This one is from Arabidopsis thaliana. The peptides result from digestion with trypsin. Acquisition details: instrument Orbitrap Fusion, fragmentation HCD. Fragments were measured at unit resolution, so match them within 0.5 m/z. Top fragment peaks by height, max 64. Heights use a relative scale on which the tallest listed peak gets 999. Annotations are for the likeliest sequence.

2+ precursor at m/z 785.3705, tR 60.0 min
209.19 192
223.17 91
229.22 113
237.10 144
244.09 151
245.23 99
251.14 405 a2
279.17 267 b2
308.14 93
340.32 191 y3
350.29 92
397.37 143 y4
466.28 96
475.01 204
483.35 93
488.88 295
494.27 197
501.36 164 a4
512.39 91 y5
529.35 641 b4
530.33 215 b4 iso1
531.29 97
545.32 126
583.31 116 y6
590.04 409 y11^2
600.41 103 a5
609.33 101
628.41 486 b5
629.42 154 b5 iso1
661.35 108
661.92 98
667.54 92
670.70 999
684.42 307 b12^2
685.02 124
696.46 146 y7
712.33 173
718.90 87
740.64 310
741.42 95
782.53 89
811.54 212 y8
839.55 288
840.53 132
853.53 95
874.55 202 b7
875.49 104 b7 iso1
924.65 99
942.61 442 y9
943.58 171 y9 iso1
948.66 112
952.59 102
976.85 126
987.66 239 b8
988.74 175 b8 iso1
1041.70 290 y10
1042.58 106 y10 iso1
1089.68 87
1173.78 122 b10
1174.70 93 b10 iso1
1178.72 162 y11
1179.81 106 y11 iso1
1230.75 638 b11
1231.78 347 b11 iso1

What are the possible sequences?
DYIHVMDLADGHIA (99%)

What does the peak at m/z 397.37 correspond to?
The annotation at m/z 397.37 is y4, which stands for the last 4 residues (GHIA), charge 1+.

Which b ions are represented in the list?
b2, b4, b5, b7, b8, b10, b11 and b12.